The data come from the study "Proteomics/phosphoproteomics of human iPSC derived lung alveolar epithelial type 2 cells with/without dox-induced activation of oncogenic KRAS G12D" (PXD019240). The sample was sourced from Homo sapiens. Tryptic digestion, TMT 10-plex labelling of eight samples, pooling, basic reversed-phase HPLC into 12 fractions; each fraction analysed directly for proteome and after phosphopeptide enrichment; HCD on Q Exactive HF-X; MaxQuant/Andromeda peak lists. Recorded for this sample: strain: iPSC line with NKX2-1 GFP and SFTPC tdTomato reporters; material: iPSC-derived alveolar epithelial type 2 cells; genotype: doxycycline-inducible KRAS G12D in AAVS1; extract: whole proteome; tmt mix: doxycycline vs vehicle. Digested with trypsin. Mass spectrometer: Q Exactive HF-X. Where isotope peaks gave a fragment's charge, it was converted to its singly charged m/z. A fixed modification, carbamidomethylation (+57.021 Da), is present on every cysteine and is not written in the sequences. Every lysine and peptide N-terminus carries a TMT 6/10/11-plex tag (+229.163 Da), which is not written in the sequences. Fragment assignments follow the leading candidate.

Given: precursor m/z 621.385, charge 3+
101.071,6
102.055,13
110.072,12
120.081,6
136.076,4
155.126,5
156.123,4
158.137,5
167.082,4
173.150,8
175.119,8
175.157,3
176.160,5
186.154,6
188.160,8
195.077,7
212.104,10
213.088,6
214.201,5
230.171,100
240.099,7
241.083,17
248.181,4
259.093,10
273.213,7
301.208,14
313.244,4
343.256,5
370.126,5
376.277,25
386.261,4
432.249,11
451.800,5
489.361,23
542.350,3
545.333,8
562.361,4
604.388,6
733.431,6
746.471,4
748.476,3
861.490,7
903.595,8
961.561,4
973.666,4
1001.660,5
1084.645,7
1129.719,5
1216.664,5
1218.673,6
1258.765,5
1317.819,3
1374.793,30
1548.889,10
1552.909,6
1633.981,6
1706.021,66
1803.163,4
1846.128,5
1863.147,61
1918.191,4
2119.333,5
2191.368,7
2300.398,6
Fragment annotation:
* 376.277 = y1
* 489.361 = y2
* 604.388 = y3
* 733.431 = y4
* 861.490 = y5
* 1317.819 = y7
* 301.208 = b1
* 432.249 = b2
* 545.333 = b3
* 451.800 = b4++
* 1001.660 = b5
* 1129.719 = b6
* 1258.765 = b7
* 273.213 = a1
* 973.666 = a5
* 101.071 = immonium Q
* 102.055 = immonium E
* 230.171 = cleaved tag
Best candidate: AMLKVQEDIK, very strong, 99%
Mods: only the fixed ones
Molecular formula: C75[13C]12H151N16[15N]3O22S
Monoisotopic mass: 1861.1315 Da
Explained intensity: 38%
Bond coverage: 9 of 9
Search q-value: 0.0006
Source protein: Nucleoporin p58/p45 (NUP58, Q9BVL2)
Position in protein: 279-288
Species: Homo sapiens
Observed mass: 1861.133 Da
Order taken from the database: none